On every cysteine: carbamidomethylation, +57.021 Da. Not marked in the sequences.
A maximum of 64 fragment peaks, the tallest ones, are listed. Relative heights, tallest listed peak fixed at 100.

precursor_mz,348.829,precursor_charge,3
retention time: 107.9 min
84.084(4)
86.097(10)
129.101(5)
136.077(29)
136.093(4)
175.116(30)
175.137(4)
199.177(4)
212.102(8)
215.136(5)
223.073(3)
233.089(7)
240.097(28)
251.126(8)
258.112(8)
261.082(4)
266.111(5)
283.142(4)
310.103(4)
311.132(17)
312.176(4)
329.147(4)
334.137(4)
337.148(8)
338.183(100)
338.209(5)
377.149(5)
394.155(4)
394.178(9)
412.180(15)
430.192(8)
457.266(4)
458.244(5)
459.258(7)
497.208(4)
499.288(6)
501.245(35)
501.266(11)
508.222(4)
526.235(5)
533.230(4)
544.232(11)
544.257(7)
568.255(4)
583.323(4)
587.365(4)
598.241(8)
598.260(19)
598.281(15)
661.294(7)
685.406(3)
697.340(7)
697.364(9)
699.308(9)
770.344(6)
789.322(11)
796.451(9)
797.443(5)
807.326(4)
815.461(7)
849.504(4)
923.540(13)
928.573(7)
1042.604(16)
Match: EQATNYYR (very strong, 99%)
Modified residues: none | Molecular formula: C45H65N13O16 | Calculated monoisotopic mass: 1043.4672 Da | Matched intensity: 53% | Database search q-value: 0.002 | Measured neutral mass: 1043.465 Da
Ions assigned: 175.12 [y1]; 338.18 [y2]; 501.25 [y3]; 251.13 [y3(2+)]; 258.11 [b2]; 329.15 [b3]; 430.19 [b4]; 544.23 [b5]; 598.26 [y4-NH3]; 699.31 [y5-NH3]; 770.34 [y6-NH3]; 240.10 [b2-H2O]; 311.13 [b3-H2O]; 412.18 [b4-H2O]; 526.24 [b5-H2O]; 136.08 [imm. Y]

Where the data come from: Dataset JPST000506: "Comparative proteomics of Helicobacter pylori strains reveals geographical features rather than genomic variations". Sample details: organism: Helicobacter pylori. Peptides were generated by digestion with trypsin.